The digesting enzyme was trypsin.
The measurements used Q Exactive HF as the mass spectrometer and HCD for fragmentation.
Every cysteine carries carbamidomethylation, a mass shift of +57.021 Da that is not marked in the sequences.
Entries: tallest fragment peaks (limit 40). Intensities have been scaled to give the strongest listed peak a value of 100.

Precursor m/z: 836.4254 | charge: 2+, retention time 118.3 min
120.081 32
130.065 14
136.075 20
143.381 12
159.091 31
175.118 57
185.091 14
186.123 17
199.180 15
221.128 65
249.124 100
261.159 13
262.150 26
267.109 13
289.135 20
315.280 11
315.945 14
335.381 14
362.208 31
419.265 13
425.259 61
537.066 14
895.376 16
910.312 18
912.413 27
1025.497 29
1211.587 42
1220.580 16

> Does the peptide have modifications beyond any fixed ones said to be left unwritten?
No, nothing to report.

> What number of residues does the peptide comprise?
13 amino acid residues.

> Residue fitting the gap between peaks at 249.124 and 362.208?
The distance between the peaks is 113.084, which fits the residue mass of leucine or isoleucine (L/I), 113.084.

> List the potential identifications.
TFLVWINEEDHLR
ID confidence: 99%

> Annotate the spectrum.
175.118 → y1
425.259 → y3
912.413 → y7
1025.497 → y8
1211.587 → y9
249.124 → b2
362.208 → b3
895.376 → y7-NH3
221.128 → a2
261.159 → int. FL
120.081 → F immonium
159.091 → W immonium

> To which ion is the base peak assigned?
The annotation at m/z 249.124 is b2, which stands for the first 2 residues (TF), charge 1+.